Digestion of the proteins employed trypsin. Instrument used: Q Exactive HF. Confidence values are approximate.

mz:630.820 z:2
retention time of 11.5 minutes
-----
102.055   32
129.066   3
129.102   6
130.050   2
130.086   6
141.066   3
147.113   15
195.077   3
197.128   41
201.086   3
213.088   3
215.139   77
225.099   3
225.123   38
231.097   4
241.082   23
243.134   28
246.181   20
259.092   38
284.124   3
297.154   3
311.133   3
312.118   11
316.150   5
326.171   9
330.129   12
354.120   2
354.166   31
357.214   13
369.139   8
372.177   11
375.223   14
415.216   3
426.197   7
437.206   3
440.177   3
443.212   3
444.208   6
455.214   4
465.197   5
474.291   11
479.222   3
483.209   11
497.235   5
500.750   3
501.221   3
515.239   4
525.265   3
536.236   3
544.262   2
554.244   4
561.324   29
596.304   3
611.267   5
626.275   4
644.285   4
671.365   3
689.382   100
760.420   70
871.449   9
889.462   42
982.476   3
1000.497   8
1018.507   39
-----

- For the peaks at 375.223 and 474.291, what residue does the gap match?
  A gap of 99.068 fits valine (V), residue mass 99.068.

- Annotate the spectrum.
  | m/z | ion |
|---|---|
| 147.113 | y1 +K |
| 246.181 | y2 +V |
| 375.223 | y3 +E |
| 474.291 | y4 +V |
| 561.324 | y5 +S |
| 689.382 | y7 +GA |
| 760.420 | y8 +A |
| 889.462 | y9 +E |
| 1018.507 | y10 +E |
| 243.134 | b2 +EL |
| 372.177 | b3 +E |
| 501.221 | b4 +E |
| 129.102 | y1-H2O |
| 130.086 | y1-NH3 |
| 357.214 | y3-H2O |
| 871.449 | y9-H2O |
| 1000.497 | y10-H2O |
| 500.750 | y10-H2O^2+ |
| 225.123 | b2-H2O |
| 354.166 | b3-H2O |
| 483.209 | b4-H2O |
| 554.244 | b5-H2O |
| 611.267 | b6-H2O |
| 102.055 | a1 |
| 215.139 | a2 |
| 129.066 | internal AG |
| 201.086 | internal EA |
| 231.097 | internal EE-CO |
| 241.082 | internal EE-H2O |
| 259.092 | internal EE |
| 312.118 | internal EEA-H2O |
| 316.150 | internal SVE |
| 330.129 | internal EEA |
| 415.216 | internal SVEV |
| 443.212 | internal LEEA |

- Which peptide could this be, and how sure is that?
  {"ELEEAGASVEVK": "near certain, 99%"}